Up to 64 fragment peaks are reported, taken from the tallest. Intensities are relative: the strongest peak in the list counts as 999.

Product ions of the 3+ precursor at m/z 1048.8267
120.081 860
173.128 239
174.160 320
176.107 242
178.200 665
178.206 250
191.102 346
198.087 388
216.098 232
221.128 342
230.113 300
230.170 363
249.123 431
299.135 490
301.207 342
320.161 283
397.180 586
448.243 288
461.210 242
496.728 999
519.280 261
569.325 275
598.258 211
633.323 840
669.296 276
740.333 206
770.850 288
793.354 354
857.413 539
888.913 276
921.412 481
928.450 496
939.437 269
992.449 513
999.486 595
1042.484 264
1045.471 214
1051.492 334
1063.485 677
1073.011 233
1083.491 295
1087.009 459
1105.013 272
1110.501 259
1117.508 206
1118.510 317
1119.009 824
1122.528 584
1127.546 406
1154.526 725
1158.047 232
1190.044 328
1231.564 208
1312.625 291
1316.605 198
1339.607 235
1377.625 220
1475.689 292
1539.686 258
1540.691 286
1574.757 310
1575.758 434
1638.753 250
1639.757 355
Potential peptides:
  [TMT6plex]-AM[Oxidation]ANC[Carbamidomethyl]QAAQGQYVHTGSSGAAATQSLFTA (confidence 90%)
Formula: C128[13C]4H207N38[15N]O46S2
Calculated monoisotopic mass: 3143.4603 Da
Cleavages seen: 12 of 28
From protein: Fructose-bisphosphate aldolase B (Aldob, Q91Y97)
Precursor neutral mass: 3143.458 Da
Specificity: one end was not made by the enzyme
Ion assignments: imm. F (120.08) | y2 (191.10) | SGA-H2O internal (198.09) | SGA internal (216.10) | tag ion (230.17) | b1 (301.21) | y3-H2O (320.16) | b2 (448.24) | b3 (519.28) | b4-CH4SO (569.33) | b4 (633.32) | b5 (793.35) | b6-CH4SO (857.41) | b6 (921.41) | b7-CH4SO (928.45) | b7 (992.45) | b8-CH4SO (999.49) | b8-H2O (1045.47) | b8 (1063.49) | b20++ (1118.51) | b20++ 13C (1119.01) | b9-CH4SO (1127.55) | b11-CH4SO (1312.63) | b12-CH4SO (1475.69) | b12 (1539.69) | b12 13C (1540.69) | b13-CH4SO (1574.76) | b13-CH4SO 13C (1575.76) | b13 (1638.75) | b13 13C (1639.76)

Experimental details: The sample is from Mus musculus. For digestion, trypsin was used. Instrument: Orbitrap Fusion Lumos; fragmentation: HCD.